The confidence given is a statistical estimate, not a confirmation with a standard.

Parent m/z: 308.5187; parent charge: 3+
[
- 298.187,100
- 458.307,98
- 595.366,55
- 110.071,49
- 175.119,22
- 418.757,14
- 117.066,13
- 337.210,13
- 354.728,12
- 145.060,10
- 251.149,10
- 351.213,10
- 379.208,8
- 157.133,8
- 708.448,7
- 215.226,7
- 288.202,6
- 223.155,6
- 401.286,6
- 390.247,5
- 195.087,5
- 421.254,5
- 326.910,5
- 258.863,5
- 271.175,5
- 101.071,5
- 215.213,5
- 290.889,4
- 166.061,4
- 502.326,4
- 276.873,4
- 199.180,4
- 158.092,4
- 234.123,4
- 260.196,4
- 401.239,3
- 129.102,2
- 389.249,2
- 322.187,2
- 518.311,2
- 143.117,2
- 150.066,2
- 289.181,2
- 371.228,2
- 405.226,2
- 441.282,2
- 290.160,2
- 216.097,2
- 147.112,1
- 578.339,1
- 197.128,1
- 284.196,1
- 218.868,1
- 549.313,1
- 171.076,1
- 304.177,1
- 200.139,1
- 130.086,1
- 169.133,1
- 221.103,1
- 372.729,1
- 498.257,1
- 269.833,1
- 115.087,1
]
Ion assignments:
y1 +R	175.12
y2 +L	288.20
y3 +L	401.29
y4 +G	458.31
y5 +H	595.37
y5++	298.19
y6 +L	708.45
y6++	354.73
y7++ +A	390.25
y8++ +G	418.76
b2 +SG	145.06
b3 +A	216.10
y1-NH3	158.09
y2-NH3	271.18
y4-NH3	441.28
y5-NH3	578.34
a2	117.07
internal HG	195.09
internal LH-CO	223.16
internal LH	251.15
internal GLL	284.20
internal ALH	322.19
internal GALH	379.21
internal LHGL	421.25
immonium H	110.07
Possible identities:
1. SGALHGLLR (99%)
Error: -0.6 ppm; Explained intensity: 79%; Backbone bonds with an ion: 8 of 8

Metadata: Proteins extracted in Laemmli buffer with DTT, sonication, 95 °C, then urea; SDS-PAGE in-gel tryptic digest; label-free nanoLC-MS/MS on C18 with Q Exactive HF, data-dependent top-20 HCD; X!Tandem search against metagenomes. Sample conditions: organism: microbial mat metagenome (Epsilon- and Gammaproteobacteria); material: filamentous microbial biofilm; setting: shallow-water marine gas vent, about 3 m depth; extract: total protein, Laemmli buffer and urea, in-gel trypsin digest; method: label-free nanoLC-MS/MS, C18, Q Exactive HF, data-dependent acquisition. Proteins were cut into peptides with trypsin.